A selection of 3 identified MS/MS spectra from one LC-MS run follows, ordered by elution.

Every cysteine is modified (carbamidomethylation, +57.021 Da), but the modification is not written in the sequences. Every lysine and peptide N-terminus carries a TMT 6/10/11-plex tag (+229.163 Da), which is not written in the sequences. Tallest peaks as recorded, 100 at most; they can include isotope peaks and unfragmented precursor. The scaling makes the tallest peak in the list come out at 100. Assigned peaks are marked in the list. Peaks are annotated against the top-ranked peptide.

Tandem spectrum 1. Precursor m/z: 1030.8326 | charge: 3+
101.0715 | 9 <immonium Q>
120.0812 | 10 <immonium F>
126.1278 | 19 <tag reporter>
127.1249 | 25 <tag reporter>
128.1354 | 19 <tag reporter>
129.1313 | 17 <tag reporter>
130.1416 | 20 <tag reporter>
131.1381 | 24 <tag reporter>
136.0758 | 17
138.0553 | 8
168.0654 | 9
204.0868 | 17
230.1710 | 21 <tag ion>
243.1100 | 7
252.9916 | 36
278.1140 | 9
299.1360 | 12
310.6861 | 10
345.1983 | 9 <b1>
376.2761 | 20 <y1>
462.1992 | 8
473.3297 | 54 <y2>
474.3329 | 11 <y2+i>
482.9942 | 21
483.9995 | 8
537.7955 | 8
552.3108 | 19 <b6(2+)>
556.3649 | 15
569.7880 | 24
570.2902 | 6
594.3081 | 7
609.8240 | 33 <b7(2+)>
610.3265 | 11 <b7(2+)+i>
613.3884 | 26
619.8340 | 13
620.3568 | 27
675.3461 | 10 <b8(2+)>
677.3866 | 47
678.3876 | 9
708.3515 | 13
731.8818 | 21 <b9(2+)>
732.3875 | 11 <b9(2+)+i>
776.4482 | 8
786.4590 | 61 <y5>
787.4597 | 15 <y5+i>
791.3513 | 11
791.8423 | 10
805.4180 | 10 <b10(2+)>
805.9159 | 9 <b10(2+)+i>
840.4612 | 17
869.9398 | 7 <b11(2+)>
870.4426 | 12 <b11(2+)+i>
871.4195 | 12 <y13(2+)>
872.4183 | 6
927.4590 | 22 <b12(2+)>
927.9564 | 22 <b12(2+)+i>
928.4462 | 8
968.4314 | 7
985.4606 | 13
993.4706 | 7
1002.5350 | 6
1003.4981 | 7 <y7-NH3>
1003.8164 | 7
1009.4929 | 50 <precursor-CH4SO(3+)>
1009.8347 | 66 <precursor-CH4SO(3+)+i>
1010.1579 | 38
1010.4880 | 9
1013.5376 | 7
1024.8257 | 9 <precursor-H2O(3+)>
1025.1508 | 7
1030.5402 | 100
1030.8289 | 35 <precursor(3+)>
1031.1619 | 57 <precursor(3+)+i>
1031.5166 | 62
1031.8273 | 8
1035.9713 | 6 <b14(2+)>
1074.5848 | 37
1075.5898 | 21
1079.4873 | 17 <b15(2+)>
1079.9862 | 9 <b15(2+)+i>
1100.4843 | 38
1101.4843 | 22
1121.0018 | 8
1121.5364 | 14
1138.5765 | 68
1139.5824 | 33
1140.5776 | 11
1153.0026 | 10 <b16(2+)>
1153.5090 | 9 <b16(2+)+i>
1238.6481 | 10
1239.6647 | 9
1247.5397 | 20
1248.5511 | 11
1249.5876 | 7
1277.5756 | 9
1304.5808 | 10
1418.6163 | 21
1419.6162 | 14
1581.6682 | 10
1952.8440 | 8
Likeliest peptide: DSAQKDDMIFEDCGSM[+15.9949]PSEPK
Confidence: 0.99
Other contenders: n/a
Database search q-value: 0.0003
Organism: Rattus norvegicus
Precursor neutral mass: 3089.476 Da

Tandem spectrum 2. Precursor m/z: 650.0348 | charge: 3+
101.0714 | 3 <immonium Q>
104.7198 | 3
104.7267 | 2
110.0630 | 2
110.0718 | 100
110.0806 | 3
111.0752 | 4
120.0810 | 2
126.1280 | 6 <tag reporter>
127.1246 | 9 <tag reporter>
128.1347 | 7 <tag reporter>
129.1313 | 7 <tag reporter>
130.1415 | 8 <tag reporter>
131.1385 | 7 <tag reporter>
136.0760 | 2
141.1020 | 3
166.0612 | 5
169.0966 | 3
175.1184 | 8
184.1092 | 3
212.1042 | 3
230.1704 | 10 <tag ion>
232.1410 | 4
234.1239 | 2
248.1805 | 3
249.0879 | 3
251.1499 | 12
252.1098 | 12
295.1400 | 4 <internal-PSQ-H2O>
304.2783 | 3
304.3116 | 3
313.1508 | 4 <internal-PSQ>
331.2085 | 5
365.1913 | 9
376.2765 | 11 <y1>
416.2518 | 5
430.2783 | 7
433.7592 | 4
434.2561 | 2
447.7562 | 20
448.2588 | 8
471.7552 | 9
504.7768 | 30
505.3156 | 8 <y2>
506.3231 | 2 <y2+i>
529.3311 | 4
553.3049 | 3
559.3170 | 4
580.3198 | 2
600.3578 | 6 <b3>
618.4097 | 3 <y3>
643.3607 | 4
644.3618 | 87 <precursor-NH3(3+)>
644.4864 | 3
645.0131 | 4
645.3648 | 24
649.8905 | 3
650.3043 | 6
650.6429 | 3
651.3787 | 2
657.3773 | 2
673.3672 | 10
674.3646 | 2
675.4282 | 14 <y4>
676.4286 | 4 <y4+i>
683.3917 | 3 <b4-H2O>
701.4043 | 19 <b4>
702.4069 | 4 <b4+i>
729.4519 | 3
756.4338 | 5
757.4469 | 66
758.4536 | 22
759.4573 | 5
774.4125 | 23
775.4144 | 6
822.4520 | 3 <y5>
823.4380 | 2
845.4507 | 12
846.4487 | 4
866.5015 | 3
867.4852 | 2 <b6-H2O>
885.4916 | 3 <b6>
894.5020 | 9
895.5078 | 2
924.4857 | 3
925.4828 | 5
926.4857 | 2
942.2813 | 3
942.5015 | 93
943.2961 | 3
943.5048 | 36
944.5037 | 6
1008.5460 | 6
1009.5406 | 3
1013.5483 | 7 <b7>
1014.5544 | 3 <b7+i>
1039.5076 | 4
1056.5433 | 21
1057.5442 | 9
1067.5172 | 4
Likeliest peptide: EQLTPSQLM[+15.9949]GLEK
Confidence: 0.99
Other contenders: n/a
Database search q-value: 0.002
Organism: Rattus norvegicus
Precursor neutral mass: 1947.083 Da
Probably mixed in: WIDIHNPATNEVVGR (3+, m/z 650.69): y1 175.1184, y2 232.1410, y3 331.2085, y4 430.2783, b2 529.3311, y5 559.3170, y6 673.3672, b4 757.4469, y7 774.4125, y8 845.4507, b5 894.5020, y9 942.5015, b6 1008.5460, y10 1056.5433

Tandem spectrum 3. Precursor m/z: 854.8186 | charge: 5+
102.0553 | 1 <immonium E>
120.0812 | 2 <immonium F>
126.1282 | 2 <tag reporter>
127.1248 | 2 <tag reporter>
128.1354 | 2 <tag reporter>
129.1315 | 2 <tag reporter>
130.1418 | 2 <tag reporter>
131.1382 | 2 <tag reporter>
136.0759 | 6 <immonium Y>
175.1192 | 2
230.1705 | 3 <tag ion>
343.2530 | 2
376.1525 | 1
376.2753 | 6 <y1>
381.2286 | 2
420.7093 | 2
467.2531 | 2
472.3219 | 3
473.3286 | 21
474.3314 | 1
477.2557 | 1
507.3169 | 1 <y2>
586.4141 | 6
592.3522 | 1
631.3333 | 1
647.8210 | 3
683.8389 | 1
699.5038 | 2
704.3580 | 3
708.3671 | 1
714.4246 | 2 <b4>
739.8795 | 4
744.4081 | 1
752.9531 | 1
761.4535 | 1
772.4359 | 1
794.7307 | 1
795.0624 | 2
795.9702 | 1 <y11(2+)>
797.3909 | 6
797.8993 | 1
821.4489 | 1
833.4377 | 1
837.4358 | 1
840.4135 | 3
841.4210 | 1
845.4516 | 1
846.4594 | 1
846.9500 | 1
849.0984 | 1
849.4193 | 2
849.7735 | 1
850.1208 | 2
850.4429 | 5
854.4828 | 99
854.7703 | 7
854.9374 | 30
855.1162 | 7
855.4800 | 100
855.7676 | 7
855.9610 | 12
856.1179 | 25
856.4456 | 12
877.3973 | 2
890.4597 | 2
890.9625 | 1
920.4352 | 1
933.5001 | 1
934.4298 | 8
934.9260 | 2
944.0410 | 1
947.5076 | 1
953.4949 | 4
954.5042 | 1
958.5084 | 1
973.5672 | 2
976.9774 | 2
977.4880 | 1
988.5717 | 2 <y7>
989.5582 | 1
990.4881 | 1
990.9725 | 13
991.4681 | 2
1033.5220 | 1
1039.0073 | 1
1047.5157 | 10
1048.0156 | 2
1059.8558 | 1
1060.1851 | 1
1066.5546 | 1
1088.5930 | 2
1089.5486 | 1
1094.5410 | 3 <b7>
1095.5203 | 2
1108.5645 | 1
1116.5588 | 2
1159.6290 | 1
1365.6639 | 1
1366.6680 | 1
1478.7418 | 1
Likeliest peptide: EIELYGCPPDFPEEEEEEEESSAKPGDIVMK
Confidence: 0.90
Other contenders: n/a
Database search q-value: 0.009
Precursor neutral mass: 4269.057 Da

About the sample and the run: The sample was sourced from Rattus norvegicus. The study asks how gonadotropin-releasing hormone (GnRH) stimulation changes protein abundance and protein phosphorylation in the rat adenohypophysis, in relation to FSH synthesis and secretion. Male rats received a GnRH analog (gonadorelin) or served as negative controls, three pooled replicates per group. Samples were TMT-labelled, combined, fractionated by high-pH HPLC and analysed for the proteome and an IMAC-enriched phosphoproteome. Sample conditions: material: adenohypophysis; multiplexed conditions: negative control and GnRH (gonadorelin) treated. Protein cleavage by trypsin. MS instrument: Q Exactive HF | fragmentation: HCD.